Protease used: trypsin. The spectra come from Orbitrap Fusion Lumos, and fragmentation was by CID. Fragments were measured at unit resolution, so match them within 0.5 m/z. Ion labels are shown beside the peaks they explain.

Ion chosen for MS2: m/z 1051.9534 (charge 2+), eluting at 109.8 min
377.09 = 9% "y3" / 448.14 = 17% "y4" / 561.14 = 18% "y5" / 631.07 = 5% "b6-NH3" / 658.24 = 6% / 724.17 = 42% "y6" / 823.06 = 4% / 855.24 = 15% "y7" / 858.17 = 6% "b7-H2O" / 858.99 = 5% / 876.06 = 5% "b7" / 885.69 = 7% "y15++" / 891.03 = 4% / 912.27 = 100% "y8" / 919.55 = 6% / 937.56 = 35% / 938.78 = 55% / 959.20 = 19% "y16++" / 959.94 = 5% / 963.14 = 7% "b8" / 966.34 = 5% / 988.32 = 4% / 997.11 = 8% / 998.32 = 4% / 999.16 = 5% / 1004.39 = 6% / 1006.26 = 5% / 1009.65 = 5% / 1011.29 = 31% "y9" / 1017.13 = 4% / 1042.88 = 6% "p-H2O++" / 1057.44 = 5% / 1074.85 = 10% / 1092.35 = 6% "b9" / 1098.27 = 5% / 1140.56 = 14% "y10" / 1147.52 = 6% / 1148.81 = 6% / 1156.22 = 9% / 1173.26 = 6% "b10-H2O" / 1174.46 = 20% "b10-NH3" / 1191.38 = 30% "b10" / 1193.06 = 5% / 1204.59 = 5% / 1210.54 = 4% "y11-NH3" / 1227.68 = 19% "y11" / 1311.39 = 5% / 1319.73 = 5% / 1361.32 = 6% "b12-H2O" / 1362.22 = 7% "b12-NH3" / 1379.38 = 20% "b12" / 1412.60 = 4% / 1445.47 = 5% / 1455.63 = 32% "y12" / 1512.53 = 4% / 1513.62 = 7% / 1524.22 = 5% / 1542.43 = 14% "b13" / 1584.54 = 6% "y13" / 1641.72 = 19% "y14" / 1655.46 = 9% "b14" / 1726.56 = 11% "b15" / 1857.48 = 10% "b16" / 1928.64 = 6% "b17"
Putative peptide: ANFEGEC[Nethylmaleimide]SEVGMYLAMAR
Confidence: 99%
Lower-ranked matches: -
Modified residues: N-ethylmaleimide on C7
Molecular formula: C89H135N23O30S3
Matched intensity: 67%
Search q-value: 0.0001